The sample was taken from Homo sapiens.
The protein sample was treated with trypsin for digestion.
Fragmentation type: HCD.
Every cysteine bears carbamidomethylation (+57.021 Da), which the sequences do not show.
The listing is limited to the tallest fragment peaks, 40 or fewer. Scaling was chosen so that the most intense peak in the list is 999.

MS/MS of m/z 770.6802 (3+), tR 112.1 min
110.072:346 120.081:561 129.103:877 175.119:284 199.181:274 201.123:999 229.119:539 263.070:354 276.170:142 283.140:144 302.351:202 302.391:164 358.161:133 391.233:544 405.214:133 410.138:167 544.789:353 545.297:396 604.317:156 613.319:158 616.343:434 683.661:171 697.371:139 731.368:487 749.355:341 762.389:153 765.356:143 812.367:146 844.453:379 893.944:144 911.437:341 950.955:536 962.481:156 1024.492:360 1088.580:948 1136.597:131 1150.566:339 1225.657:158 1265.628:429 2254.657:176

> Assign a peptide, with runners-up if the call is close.
  M[+15.9949]DFDEFFHHPFLDASPSVR - 99%

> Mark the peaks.
110.072 -> immonium H | 120.081 -> immonium F | 175.119 -> y1 | 201.123 -> int LD-CO | 229.119 -> int LD | 263.070 -> b2 | 410.138 -> b3 | 544.789 -> y10(2+) | 545.297 -> y5 | 604.317 -> y11-H2O(2+) | 613.319 -> y11(2+) | 616.343 -> y6 | 731.368 -> y7 | 844.453 -> y8 | 950.955 -> y16(2+) | 1024.492 -> y17(2+) | 1088.580 -> y10

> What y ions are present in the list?
y1, y5, y6, y7, y8, y10, y11, y16 and y17.

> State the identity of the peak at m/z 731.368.
The peak at m/z 731.368 is assigned to y7, which represents the last 7 residues (DASPSVR), charge 1+.